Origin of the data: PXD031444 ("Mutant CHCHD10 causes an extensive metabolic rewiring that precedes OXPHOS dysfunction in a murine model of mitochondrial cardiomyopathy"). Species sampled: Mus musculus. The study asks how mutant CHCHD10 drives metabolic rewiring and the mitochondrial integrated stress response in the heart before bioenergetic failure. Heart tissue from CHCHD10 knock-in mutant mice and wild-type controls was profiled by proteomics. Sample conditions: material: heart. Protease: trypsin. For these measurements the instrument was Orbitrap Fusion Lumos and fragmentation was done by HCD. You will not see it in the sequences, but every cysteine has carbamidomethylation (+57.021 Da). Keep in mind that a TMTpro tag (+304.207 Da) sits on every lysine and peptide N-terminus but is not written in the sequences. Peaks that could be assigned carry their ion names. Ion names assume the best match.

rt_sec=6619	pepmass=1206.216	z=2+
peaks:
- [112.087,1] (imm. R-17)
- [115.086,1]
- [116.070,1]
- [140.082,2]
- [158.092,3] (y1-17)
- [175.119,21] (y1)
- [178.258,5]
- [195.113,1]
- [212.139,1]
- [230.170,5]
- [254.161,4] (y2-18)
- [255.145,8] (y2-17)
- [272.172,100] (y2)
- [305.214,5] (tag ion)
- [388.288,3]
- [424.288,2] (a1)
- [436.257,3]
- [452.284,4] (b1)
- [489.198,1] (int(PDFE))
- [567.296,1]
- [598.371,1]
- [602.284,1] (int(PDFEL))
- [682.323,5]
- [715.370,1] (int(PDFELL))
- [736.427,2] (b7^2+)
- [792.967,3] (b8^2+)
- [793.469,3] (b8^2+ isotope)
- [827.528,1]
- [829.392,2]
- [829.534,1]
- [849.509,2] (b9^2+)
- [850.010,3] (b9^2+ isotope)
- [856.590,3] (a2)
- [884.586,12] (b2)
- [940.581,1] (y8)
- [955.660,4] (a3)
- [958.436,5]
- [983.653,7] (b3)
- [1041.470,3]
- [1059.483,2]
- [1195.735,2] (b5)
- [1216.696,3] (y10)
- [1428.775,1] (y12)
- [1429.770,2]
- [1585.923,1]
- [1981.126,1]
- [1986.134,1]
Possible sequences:
1. FKVPDFELLLLTDPR	very strong, 99%
Mods: only the fixed ones | Explained intensity: 80% | Backbone bonds with an ion: 9 of 14 | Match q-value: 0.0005 | Taxon: Mus musculus | Order not fixed by the main ion series: P4-D5, F6-E7, L10-D13